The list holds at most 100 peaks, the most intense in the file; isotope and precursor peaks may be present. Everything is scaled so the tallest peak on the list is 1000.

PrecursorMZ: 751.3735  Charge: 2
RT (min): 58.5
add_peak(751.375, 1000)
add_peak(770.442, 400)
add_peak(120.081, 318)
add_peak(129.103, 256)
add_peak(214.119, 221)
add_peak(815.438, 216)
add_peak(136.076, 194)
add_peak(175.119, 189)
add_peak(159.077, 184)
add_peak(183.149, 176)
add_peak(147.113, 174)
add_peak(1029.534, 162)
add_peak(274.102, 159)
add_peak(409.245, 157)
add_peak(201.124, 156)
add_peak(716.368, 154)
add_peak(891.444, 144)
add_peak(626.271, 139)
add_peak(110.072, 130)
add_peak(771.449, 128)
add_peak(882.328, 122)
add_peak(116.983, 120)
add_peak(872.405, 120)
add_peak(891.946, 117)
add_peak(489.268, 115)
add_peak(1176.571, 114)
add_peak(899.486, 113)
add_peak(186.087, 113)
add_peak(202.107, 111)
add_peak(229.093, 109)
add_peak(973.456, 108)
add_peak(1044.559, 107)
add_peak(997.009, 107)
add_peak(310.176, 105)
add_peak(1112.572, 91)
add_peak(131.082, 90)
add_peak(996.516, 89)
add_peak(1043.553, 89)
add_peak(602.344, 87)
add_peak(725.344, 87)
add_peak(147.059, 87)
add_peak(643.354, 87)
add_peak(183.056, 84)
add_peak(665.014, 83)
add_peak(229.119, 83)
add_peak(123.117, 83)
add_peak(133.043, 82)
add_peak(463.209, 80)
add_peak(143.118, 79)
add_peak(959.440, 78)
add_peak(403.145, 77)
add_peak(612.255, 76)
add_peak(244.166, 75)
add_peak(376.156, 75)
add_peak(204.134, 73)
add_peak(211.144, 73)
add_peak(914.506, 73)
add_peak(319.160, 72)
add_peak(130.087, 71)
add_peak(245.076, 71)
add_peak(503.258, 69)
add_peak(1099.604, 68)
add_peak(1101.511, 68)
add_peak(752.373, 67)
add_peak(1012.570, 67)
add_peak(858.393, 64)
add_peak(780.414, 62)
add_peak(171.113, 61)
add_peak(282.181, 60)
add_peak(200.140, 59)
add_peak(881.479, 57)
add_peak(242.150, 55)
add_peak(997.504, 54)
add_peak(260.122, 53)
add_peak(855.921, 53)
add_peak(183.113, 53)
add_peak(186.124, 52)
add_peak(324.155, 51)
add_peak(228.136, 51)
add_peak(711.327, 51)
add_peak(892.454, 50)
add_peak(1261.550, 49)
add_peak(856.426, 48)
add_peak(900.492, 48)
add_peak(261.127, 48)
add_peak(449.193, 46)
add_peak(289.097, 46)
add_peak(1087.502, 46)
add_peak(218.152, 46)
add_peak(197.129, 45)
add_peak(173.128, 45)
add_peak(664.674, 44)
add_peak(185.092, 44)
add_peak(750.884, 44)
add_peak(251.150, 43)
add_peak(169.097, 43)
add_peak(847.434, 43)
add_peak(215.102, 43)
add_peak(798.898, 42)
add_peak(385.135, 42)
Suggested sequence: TGDESLEPALGIDGK
Match probability: 99%
Formula: C63H104N16O26; Precursor error: +1.1 ppm; Explained intensity: 33%; Backbone bonds with an ion: 11 of 14; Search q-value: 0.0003; From protein: Inositol 2-dehydrogenase (Esi_0249_0030, D7FTB5); Residues: 347-361; Taxon: Ectocarpus siliculosus; Order not fixed by the main ion series: T1-G2, P8-A9, G11-I12
Peak identities: parent++ (751.375), y8 (770.442), y1-H2O (129.103), b2 (159.077), y1 (147.113), b3 (274.102), y8 iso1 (771.449), y5 (489.268), y9 (899.486), a2 (131.082), y6 (602.344), b4 (403.145), y2 (204.134), y3 (319.160), y1-NH3 (130.087), y11 (1099.604), y10 (1012.570), int(PAL) (282.181), y9-H2O (881.479), int(ALG) (242.150), y2-H2O (186.124), y9 iso1 (900.492), b4-H2O (385.135)
Another precursor seems to contribute: GGVIM[Oxidation]DVVNVEQAR [z=2] - y1 (175.119), b3 (214.119), y4 (503.258), y6 (716.368), y7 (815.438), y8 (914.506), y9 (1029.534), y10 (1176.571)

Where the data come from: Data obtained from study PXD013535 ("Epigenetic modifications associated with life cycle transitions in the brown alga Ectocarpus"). Material from Ectocarpus siliculosus was analysed. Sample details: strain: Ec32; material: histones from isolated nuclei; extract: acid-extracted histones, SDS-PAGE gel band, protease digest. The protease here was trypsin. MS/MS on Q Exactive HF-X, fragmentation by HCD.